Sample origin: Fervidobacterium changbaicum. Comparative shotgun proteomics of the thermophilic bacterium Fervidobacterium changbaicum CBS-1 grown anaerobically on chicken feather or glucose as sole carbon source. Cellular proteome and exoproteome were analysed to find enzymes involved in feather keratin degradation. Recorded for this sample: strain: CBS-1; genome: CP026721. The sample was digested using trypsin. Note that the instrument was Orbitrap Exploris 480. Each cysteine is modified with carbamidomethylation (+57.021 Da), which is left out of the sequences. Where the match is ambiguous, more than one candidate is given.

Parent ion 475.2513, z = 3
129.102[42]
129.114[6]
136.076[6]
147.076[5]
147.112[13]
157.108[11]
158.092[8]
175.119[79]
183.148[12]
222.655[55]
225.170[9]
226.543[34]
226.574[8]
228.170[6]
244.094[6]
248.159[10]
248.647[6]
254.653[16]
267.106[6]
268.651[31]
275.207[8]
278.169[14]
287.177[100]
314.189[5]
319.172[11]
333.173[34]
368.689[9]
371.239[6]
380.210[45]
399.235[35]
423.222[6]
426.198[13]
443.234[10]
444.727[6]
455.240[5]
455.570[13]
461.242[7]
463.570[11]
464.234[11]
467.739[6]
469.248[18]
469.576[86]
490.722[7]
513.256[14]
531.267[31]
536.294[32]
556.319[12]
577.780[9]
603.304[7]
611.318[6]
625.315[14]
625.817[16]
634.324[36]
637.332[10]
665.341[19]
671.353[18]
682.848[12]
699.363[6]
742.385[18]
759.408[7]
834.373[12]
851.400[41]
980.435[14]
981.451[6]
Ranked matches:
- RIEHEADELRR (80%)
- RIEHEADEIRR (15%)
Annotation for the leading candidate:
| m/z | ion |
|---|---|
| 175.119 | y1 +R |
| 222.655 | y3²⁺ +LR |
| 287.177 | y4²⁺ +E |
| 759.408 | y6 +AD |
| 380.210 | y6²⁺ |
| 444.727 | y7²⁺ +E |
| 513.256 | y8²⁺ +H |
| 577.780 | y9²⁺ +E |
| 634.324 | y10²⁺ +I |
| 399.235 | b3 +RIE |
| 536.294 | b4 +H |
| 268.651 | b4²⁺ |
| 665.341 | b5 +E |
| 333.173 | b5²⁺ |
| 368.689 | b6²⁺ +A |
| 851.400 | b7 +D |
| 426.198 | b7²⁺ |
| 980.435 | b8 +E |
| 490.722 | b8²⁺ |
| 625.315 | b10²⁺ +LR |
| 157.108 | y1-H2O |
| 158.092 | y1-NH3 |
| 314.189 | y2-NH3 |
| 556.319 | y4-NH3 |
| 278.169 | y4-H2O²⁺ |
| 671.353 | y5-NH3 |
| 742.385 | y6-NH3 |
| 625.817 | y10-NH3²⁺ |
| 834.373 | b7-NH3 |
| 129.114 | a1 |
| 371.239 | a3 |
| 469.248 | parent-H2O³⁺ |
| 469.576 | parent-NH3³⁺ |
| 267.106 | int(EH) |